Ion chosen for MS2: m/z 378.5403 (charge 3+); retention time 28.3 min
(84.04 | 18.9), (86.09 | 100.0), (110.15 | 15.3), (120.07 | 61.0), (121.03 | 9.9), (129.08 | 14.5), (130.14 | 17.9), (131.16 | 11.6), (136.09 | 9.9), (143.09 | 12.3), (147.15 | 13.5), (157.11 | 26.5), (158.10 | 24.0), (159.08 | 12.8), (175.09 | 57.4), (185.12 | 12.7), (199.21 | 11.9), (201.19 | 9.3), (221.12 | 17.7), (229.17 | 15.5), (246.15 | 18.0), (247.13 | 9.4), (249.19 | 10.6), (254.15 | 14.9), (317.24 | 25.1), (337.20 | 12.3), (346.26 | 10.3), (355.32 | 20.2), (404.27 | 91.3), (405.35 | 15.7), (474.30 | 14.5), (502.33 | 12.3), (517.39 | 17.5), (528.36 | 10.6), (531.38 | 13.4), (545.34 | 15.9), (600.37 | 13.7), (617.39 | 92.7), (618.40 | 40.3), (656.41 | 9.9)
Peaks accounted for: 86.09 -> imm. L/I, 617.39 -> b5, 404.27 -> y4, 120.07 -> imm. F, 175.09 -> y1, 618.40 -> b5 13C, 157.11 -> y1-H2O, 317.24 -> y3, 355.32 -> b3, 246.15 -> y2, 517.39 -> y5, 405.35 -> y4 13C, 229.17 -> y2-NH3, 254.15 -> b2, 129.08 -> a1, 474.30 -> a4, 502.33 -> b4, 337.20 -> b3-H2O
Peptide call: RPTFDISAAR
Match probability: 0.99
Alternatives: none in contention
Modifications: none
Chemical formula: C49H80N16O15
Monoisotopic mass: 1132.5989 Da
Precursor error: +0.1 ppm
Protein's organism: Toxoplasma gondii
Observed mass: 1132.599 Da
Stretches of unproven order: R1-P2

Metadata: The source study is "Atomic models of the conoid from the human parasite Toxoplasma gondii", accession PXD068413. Source organism: Toxoplasma gondii. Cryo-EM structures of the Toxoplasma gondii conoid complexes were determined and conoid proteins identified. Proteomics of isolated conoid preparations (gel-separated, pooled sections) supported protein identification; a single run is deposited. Enzyme used for proteolysis: trypsin. Acquired on Orbitrap Eclipse. Fragment masses are of low resolution, good to about 0.5 m/z.